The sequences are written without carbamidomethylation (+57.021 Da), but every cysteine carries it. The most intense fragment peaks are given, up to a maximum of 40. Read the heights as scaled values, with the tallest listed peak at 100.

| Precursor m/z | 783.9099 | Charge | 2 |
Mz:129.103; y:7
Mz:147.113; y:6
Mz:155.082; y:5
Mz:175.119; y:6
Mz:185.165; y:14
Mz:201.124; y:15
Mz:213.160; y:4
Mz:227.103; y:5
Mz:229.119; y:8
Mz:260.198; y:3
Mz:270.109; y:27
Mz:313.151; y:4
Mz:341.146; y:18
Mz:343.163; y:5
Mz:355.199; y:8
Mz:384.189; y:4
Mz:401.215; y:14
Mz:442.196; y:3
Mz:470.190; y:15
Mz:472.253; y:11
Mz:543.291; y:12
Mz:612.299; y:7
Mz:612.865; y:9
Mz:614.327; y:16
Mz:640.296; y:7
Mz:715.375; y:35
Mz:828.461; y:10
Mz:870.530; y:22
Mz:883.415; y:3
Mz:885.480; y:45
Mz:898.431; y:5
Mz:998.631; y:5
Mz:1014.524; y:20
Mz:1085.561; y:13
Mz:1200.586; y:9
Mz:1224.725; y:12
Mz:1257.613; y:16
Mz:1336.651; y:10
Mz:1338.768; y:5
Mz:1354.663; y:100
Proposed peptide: LVPGDAEGLTAAAPER
How sure: almost certain
Molecular formula: C67H111N19O24; Calculated mass: 1565.8049 Da; Mass error: +0.2 ppm; Species: Streptomyces rimosus; Precursor neutral mass: 1565.805 Da; Residues the ladder does not order: L1-V2, P14-E15
Identified fragments: 175.119 = y1 +R, 401.215 = y3 +PE, 472.253 = y4 +A, 543.291 = y5 +A, 614.327 = y6 +A, 715.375 = y7 +T, 828.461 = y8 +L, 885.480 = y9 +G, 1014.524 = y10 +E, 1085.561 = y11 +A, 1200.586 = y12 +D, 1257.613 = y13 +G, 1354.663 = y14 +P, 213.160 = b2 +LV, 384.189 = y3-NH3, 1336.651 = y14-H2O, 185.165 = a2, 155.082 = PG internal, 227.103 = PE internal, 270.109 = PGD internal, 341.146 = PGDA internal, 470.190 = PGDAE internal

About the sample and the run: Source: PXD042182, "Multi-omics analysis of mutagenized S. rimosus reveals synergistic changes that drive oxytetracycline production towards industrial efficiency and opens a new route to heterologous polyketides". Source species: Streptomyces rimosus subsp. rimosus. enzyme=trypsin. Run on Q Exactive HF. Fragment m/z values are singly charged equivalents where a charge could be assigned, and as recorded otherwise.